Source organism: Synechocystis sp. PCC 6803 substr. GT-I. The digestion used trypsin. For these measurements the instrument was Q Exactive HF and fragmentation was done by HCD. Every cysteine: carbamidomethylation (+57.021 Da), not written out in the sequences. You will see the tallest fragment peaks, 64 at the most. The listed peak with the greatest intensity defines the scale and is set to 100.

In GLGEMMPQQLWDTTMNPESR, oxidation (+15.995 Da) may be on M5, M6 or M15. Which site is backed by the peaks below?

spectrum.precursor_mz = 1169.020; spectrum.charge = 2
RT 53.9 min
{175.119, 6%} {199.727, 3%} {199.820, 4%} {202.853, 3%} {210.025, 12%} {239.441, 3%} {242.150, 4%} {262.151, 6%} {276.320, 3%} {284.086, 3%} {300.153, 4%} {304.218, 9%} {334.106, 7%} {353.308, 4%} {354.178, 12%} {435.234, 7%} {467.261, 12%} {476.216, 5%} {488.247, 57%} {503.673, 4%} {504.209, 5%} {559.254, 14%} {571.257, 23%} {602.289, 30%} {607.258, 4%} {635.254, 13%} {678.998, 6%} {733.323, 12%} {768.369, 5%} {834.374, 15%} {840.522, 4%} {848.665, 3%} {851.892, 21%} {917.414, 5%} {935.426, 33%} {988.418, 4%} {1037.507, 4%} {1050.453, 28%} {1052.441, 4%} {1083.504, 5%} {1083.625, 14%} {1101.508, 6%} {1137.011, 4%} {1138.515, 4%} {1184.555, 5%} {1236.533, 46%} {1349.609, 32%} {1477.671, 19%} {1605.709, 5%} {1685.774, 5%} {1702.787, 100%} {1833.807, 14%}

Site: M5. Peptide: GLGEM[Oxidation]MPQQLWDTTMNPESR. The observation of b5 at 504.209 and y15 at 1833.807 is consistent with M5 and inconsistent with M6. Ion(s) y8 at 935.426, y10 at 1236.533 and y14 at 1702.787: match for M5, no match for M15.

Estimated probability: 0.98
What each peak is:
y1 175.119
int. QL 242.150
y2 262.151
int. LGE 300.153
int. GEM[Oxidation] 334.106
int. PQQ 354.178
int. PQQL 467.261
a5 476.216
y4 488.247
b5 504.209
b6-CH4SO 571.257
y5 602.289
a6 607.258
b6 635.254
y6 733.323
int. PQQLWD 768.369
y7 834.374
y14++ 851.892
y15++ 917.414
y8 935.426
b9 988.418
b10-CH4SO 1037.507
y9 1050.453
b10-H2O 1083.504
b10 1101.508
p-CH4SO++ 1137.011
y10 1236.533
y11 1349.609
y12 1477.671
y13 1605.709
y14-NH3 1685.774
y14 1702.787
y15 1833.807